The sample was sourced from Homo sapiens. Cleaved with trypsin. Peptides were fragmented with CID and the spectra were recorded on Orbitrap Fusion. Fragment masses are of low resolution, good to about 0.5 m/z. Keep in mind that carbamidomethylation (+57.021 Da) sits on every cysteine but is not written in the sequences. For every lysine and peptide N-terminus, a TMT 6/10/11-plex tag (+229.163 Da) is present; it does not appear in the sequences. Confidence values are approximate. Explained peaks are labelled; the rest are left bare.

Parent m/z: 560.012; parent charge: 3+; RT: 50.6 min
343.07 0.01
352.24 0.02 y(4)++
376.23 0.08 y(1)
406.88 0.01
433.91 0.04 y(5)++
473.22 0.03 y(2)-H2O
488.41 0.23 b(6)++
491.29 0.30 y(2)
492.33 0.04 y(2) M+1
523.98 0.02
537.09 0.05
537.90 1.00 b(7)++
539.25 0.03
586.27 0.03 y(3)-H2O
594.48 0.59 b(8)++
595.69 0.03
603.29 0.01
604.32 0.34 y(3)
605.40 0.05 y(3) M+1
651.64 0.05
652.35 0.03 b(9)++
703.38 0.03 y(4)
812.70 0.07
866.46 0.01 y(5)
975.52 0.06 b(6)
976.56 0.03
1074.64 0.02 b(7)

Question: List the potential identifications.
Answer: VLELQYVLDK (firm)

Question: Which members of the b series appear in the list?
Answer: b6, b7, b8 and b9.

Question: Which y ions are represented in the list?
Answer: y1, y2, y3, y4 and y5.